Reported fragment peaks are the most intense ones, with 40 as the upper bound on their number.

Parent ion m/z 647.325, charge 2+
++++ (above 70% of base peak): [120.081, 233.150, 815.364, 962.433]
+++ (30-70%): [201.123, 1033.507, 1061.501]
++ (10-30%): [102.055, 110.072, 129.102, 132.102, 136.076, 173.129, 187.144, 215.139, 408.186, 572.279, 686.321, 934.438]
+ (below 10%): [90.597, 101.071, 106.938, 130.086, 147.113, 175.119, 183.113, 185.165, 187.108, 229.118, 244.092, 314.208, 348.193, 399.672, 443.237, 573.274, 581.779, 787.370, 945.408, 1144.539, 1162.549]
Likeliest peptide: RTNAENEFVTI (prob. 0.99)
Calculated monoisotopic mass: 1292.6361 Da; Bonds covered: 7 of 10; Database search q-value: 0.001; Observed mass: 1292.635 Da; Termini: one end was not made by the enzyme
Ions assigned: [(102.055, "immonium E"), (120.081, "immonium F"), (132.102, "y1"), (173.129, "internal VT-CO"), (183.113, "internal VT-H2O"), (201.123, "internal VT"), (215.139, "y2-H2O"), (233.150, "y2"), (244.092, "internal EN"), (314.208, "y3-H2O"), (348.193, "internal FVT"), (399.672, "b7-NH3^2+"), (408.186, "b7^2+"), (443.237, "b4"), (572.279, "b5"), (581.779, "b10^2+"), (686.321, "b6"), (787.370, "a7"), (815.364, "b7"), (934.438, "a8"), (945.408, "b8-NH3"), (962.433, "b8"), (1033.507, "a9"), (1061.501, "b9"), (1144.539, "b10-H2O"), (1162.549, "b10")]

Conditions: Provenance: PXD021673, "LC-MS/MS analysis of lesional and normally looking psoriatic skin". Species sampled: Homo sapiens. The sample: material: healthy skin; clinical group: healthy volunteer. The proteins were cleaved with trypsin. For these measurements the instrument was Q Exactive and fragmentation was done by HCD.